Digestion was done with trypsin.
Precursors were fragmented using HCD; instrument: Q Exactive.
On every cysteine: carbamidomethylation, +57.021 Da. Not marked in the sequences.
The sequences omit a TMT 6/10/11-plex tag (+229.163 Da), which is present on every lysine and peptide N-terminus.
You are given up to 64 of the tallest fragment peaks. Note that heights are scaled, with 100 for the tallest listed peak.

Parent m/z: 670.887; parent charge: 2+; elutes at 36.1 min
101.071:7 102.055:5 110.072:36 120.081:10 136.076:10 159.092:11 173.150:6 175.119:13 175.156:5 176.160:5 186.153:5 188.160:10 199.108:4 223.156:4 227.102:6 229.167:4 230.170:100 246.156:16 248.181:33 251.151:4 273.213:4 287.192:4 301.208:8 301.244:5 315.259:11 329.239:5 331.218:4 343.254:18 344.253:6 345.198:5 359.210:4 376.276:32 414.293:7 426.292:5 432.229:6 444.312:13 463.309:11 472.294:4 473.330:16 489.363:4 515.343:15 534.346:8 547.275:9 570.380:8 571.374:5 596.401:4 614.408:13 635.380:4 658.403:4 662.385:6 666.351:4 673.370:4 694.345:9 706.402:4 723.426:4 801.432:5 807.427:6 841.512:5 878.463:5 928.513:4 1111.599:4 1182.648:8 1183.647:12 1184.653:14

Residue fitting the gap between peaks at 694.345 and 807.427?
Taking the difference yields 113.082, in agreement with leucine or isoleucine (L/I), residue mass 113.084.

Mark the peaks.
376.276 y1, 463.309 y2, 534.346 y3, 287.192 b1, 547.275 b3, 694.345 b4, 807.427 b5, 878.463 b6, 666.351 a4, 102.055 Imm-E, 120.081 Imm-F, 230.170 tag ion

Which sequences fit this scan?
1. GMEFLASK (99%)

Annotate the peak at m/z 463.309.
The m/z 463.309 peak is y2, meaning the last 2 residues (SK), charge 1+.

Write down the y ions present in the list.
y1, y2 and y3.